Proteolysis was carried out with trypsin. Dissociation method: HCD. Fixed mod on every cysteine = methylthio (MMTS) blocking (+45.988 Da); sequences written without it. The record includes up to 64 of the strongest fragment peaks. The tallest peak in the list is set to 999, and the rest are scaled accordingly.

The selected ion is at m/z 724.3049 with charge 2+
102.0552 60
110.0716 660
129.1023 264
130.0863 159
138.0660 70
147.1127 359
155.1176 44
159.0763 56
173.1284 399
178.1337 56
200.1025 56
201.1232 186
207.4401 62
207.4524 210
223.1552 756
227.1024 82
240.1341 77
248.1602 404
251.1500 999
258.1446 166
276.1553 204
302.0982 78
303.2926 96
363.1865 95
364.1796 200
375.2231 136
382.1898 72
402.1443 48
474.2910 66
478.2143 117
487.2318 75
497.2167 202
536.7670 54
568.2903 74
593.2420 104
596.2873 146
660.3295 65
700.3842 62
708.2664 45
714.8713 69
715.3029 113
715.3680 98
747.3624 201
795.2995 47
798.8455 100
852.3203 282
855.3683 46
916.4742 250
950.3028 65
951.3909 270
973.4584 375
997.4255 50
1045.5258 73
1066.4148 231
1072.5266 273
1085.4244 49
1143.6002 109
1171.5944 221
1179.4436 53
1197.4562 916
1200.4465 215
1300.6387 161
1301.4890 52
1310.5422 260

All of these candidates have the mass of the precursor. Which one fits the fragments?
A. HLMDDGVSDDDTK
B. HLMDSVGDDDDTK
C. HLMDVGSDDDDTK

Answer C: HLMDVGSDDDDTK.

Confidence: very high
Ion assignments: y_1 (147.1127) | y_2 (248.1602) | y_3 (363.1865) | y_4 (478.2143) | y_5 (593.2420) | y_6 (708.2664) | y_7 (795.2995) | y_8 (852.3203) | y_9 (951.3909) | y_10 (1066.4148) | y_11 (1197.4562) | y_12 (1310.5422) | b_2 (251.1500) | b_3 (382.1898) | b_4 (497.2167) | b_5 (596.2873) | b_8 (855.3683) | b_10 (1085.4244) | b_11 (1200.4465) | b_12 (1301.4890) | y_1-H2O (129.1023) | y_1-NH3 (130.0863) | y_11-H2O (1179.4436) | b_3-H2O (364.1796) | a_2 (223.1552) | a_5 (568.2903) | parent-H2O^2+ (715.3029) | Imm-H (110.0716)
Probably mixed in: RSSSELSPEVVEK/2 at m/z 723.88, with y_2 (276.1553) | y_3 (375.2231) | y_4 (474.2910) | b_6 (660.3295) | y_6 (700.3842) | b_7 (747.3624) | b_9 (973.4584) | b_10 (1072.5266) | b_11 (1171.5944) | b_12 (1300.6387)